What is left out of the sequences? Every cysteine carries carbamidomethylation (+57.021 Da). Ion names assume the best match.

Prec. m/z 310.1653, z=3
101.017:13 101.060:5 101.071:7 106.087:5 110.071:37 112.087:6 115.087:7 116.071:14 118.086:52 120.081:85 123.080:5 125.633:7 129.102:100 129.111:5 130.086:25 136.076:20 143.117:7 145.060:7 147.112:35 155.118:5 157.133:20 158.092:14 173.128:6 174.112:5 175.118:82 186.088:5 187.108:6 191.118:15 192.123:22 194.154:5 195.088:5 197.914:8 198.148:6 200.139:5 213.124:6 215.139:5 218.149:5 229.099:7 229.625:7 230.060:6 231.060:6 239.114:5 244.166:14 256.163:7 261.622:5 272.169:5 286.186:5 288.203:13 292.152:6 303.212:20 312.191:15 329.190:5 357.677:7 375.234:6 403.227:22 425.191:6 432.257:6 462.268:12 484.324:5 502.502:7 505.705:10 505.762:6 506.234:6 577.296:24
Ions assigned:
175.118 → y1
288.203 → y2
375.234 → y3
462.268 → y4
577.296 → y5
357.677 → y6++
215.139 → b2
158.092 → y1-NH3
110.071 → imm H
112.087 → imm R-NH3
Suggested sequence: LTHDSSIR
Confidence: 0.99
Mods: none | Formula: C38H65N13O14 | Monoisotopic mass: 927.4774 Da | Precursor mass error: -3.6 ppm | Matched intensity: 23% | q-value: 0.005 | Measured neutral mass: 927.474 Da | Peptide ends: one end was not made by the enzyme

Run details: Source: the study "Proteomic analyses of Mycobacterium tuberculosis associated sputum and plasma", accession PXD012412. The study's record names Mycobacterium tuberculosis and Homo sapiens. Sample conditions: extract: FASP tryptic digest. Peptides were generated by digestion with trypsin. Spectra were recorded on Q Exactive using HCD fragmentation.